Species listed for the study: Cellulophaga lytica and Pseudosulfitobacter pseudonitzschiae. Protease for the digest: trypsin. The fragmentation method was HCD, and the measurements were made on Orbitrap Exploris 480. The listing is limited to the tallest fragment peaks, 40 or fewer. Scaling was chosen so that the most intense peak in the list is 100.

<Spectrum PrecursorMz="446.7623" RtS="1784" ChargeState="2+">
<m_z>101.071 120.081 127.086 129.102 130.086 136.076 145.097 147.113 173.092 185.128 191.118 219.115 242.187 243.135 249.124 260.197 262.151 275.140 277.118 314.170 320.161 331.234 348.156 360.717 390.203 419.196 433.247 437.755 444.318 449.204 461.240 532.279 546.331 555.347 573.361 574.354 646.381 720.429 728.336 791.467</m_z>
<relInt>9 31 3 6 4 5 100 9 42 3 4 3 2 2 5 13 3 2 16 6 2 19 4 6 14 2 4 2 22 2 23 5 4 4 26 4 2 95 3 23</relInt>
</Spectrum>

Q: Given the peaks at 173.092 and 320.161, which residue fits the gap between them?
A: Here the gap is 147.069, a match for phenylalanine (F) with its residue mass of 147.068.

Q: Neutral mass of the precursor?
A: Evaluating 2 × (m/z − 1.00728) gives 891.510 Da.

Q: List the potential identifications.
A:
1) TAFEIALK	very strong

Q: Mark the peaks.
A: a2+ = 145.097, y6+ = 720.429, b2+ = 173.092, imm F = 120.081, y5+ = 573.361, int(AFEI) = 461.240, y7+ = 791.467, y4+ = 444.318, y3+ = 331.234, int(FE) = 277.118, int(FEI) = 390.203, y2+ = 260.197, y1+ = 147.113, int(EIA) = 314.170, y6++ = 360.717, y1-H2O+ = 129.102, int(FE-CO) = 249.124, int(AFE) = 348.156, int(AF-CO) = 191.118, y5-H2O+ = 555.347, y1-NH3+ = 130.086, int(AF) = 219.115, int(IA) = 185.128, y2-H2O+ = 242.187, b3+ = 320.161, int(EI) = 243.135, precursor-H2O++ = 437.755, b4+ = 449.204